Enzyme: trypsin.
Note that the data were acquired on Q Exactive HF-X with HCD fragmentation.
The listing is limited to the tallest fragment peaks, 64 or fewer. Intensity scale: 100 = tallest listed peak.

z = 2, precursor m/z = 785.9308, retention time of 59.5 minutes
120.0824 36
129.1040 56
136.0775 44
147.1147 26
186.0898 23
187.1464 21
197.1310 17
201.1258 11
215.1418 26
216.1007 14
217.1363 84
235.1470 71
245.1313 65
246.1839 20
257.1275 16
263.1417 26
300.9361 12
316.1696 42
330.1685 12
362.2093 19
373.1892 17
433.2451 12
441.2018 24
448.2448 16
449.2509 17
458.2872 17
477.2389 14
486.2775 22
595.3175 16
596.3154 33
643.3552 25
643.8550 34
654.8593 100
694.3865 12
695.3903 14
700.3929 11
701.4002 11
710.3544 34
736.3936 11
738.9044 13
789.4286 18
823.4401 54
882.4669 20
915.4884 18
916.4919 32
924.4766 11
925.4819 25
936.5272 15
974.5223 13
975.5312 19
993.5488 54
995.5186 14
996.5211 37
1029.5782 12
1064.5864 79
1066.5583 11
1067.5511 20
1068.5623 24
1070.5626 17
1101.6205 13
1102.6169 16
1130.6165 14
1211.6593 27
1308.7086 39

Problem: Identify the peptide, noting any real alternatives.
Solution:
1. VYPFAGLLNYANTK [0.99]

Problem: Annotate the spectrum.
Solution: 654.86 y12^2+, 1064.59 y10, 235.15 a2, 245.13 b2-H2O, 129.10 y1-H2O, 823.44 y7, 993.55 y9, 136.08 Y immonium, 316.17 PFA internal, 1308.71 y12, 120.08 F immonium, 710.35 y6, 596.32 y5, 1211.66 y11, 147.11 y1, 263.14 b2, 186.09 AN internal, 486.28 PFAGL internal, 975.53 b9, 362.21 y3, 373.19 PFAG internal, 936.53 y8, 216.10 NT internal, 433.25 y4, 736.39 y13^2+

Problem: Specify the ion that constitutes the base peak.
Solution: m/z 654.8593 is assigned as y12^2+, that is, the last 12 residues (PFAGLLNYANTK), charge 2+.